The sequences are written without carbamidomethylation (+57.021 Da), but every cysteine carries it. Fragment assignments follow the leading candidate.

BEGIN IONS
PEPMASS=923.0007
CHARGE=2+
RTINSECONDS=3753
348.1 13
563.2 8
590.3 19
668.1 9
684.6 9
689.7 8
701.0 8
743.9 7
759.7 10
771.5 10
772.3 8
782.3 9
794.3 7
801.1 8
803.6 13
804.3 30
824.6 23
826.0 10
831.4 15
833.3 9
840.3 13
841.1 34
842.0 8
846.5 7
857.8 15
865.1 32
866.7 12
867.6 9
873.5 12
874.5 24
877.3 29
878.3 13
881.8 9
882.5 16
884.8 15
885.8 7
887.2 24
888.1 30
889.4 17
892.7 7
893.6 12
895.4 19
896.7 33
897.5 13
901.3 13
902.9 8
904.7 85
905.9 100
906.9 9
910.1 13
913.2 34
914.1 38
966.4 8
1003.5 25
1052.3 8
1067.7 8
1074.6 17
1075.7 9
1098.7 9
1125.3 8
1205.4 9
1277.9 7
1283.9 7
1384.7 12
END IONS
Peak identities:
  348.1 y3 +NSK
  590.3 y5 +EL
  804.3 y7 +TL
  1003.5 y9 +AQ
  1074.6 y10 +A
  873.5 y17 2+
  1384.7 b14
  895.4 b10-H2O
  914.1 precursor-H2O 2+
  1075.7 y10 iso1
Peptide matches:
#1 VAALESSIAAQTLELNSK [fairly confident]
Modified residues: none; Calculated mass: 1843.9891 Da; Precursor mass error: -1.2 ppm; Cleavages seen: 7 of 17; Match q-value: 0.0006; Measured neutral mass: 1843.987 Da; Order not fixed by the main ion series: A2-I8, A10-Q11, T12-L13, N16-K18

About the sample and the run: Enzyme: trypsin. The fragments were produced by CID. Expect fragment mass errors of up to 0.5 m/z.